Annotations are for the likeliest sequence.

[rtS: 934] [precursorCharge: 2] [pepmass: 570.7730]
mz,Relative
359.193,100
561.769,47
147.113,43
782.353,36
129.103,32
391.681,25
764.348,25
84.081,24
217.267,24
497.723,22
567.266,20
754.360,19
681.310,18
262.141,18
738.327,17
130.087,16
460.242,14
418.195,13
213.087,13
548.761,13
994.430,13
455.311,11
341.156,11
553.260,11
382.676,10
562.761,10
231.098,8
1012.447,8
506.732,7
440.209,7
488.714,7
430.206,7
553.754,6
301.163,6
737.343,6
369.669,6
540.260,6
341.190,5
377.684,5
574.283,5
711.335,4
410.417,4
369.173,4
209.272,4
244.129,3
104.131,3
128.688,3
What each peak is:
147.113 y1
262.141 y2
359.193 y3
460.242 y4
574.283 y5
711.335 y6
301.163 b3
430.206 b4
567.266 b5
681.310 b6
341.156 b6++
782.353 b7
391.681 b7++
440.209 b8++
994.430 b9
497.723 b9++
129.103 y1-H2O
130.087 y1-NH3
244.129 y2-H2O
764.348 b7-H2O
382.676 b7-H2O++
488.714 b9-H2O++
754.360 a7
561.769 prec-H2O++
213.087 internal PD
84.081 K-NH3 immonium
Possible peptides:
#1 SGREHNTPDK [near certain]
PTMs: none | Molecular formula: C45H73N17O18 | Monoisotopic mass: 1139.5319 Da | Bonds covered: 7 of 9 | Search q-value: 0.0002 | Taxon: Mus musculus | Observed mass: 1139.531 Da

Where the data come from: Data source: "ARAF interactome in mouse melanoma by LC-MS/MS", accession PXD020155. This one is from Mus musculus. Sample conditions: strain: NRAS-mutated mouse melanoma cells; material: cultured melanoma cells; medium: HAM F-12 with 10% fetal bovine serum; extract: anti-ARAF immunoprecipitation, on-bead tryptic digest. Proteins were subjected to digestion with trypsin. The fragmentation method was HCD, and the measurements were made on Q Exactive HF-X.